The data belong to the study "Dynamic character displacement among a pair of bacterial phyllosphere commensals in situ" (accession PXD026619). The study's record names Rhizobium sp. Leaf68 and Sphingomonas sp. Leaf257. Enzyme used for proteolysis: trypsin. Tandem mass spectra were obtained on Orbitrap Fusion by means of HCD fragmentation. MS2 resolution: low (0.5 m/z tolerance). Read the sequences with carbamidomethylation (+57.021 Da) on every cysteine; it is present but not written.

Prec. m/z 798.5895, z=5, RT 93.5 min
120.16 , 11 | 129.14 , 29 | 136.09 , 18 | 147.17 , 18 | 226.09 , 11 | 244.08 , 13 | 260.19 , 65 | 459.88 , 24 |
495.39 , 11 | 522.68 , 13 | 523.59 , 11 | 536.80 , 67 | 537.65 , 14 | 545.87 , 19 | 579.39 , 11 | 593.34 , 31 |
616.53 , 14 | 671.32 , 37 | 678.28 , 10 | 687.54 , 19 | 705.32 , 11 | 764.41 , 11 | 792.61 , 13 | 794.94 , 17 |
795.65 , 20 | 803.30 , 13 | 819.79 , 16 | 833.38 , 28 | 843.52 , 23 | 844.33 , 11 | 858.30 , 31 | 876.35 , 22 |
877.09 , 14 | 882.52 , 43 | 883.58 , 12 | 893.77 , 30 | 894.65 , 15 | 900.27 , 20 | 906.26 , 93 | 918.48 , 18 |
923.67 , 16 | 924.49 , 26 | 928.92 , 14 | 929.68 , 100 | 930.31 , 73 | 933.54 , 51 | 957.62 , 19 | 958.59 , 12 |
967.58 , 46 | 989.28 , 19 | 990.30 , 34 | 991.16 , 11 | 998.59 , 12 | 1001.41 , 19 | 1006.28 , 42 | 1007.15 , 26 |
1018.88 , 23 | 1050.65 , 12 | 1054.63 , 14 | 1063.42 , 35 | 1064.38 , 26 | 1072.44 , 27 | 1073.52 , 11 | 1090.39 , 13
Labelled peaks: 147.17 y1, 687.54 y6, 858.30 y14(2+), 893.77 y15(2+), 957.62 y17(2+), 1006.28 y18(2+), 671.32 y18(3+), 1063.42 y19(2+), 833.38 y22(3+), 882.52 y23(3+), 906.26 y24(3+), 929.68 y25(3+), 967.58 y26(3+), 803.30 b8, 918.48 b9, 459.88 b9(2+), 989.28 b10, 495.39 b10(2+), 1090.39 b11, 545.87 b11(2+), 990.30 b19(2+), 129.14 y1-H2O, 1072.44 b11-H2O, 260.19 y2 or b3, 120.16 immonium F, 136.09 immonium Y, 1073.52 b11-H2O M+1
Possible sequences:
1. AMGHGDAYDATLAAFDKENPGAATIDRYEHLAIQDIK (very strong)
Modifications: none
Molecular formula: C174H266N48O58S
Theoretical neutral mass: 3987.9061 Da
Precursor mass error: +1.2 ppm
Matched intensity: 54%
Cleavages seen: 15 of 36
Observed mass: 3987.911 Da
Order not fixed by the main ion series: A1-Y8, D16-E18, G21-A22, T24-L31, A32-I36